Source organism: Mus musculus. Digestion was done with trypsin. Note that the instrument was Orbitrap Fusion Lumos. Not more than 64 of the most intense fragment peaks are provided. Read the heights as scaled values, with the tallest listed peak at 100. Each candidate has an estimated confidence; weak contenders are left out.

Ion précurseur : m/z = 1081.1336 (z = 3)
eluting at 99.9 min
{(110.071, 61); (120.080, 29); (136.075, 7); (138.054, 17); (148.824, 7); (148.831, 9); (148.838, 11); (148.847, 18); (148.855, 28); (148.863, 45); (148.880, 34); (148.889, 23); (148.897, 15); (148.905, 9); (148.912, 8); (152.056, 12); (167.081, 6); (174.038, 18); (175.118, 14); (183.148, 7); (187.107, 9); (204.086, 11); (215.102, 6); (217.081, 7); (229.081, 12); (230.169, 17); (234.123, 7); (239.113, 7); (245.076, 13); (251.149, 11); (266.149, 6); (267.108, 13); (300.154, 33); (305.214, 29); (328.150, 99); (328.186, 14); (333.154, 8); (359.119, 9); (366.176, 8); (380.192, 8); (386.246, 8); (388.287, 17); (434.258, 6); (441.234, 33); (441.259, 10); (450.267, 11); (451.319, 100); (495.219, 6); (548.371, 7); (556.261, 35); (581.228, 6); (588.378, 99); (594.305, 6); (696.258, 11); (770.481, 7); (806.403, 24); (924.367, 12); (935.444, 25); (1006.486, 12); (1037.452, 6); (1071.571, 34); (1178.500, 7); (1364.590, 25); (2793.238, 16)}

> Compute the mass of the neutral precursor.
Applying (m/z − 1.00728) × 3 yields 3240.379 Da.

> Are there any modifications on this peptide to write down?
Yes. On the peptide: acetylation on the N-terminus, phosphorylation on S23 and a TMTpro tag on K26.

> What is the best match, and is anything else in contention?
[Acetyl]-ADVLDLHEAGGEDFAMDEDGDES[Phospho]IHK[TMTpro] - secure

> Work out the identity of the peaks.
451.319 -> y1 | 588.378 -> y2 | 229.081 -> b2 | 328.150 -> b3 | 441.234 -> b4 | 556.261 -> b5 | 806.403 -> b7 | 935.444 -> b8 | 1006.486 -> b9 | 1364.590 -> b13 | 770.481 -> y4-98 | 450.267 -> y5-98^2+ | 1071.571 -> y7-98 | 300.154 -> a3 | 187.107 -> internal DV-28 | 215.102 -> internal DV | 217.081 -> internal ED-28 | 239.113 -> internal HE-28 | 245.076 -> internal ED | 251.149 -> internal LH | 267.108 -> internal HE | 328.186 -> internal DVL | 359.119 -> internal GGED | 366.176 -> internal DLH | 380.192 -> internal LHE | 495.219 -> internal DLHE | 110.071 -> Imm-H | 120.080 -> Imm-F | 305.214 -> intact tag

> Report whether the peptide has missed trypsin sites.
No missed sites.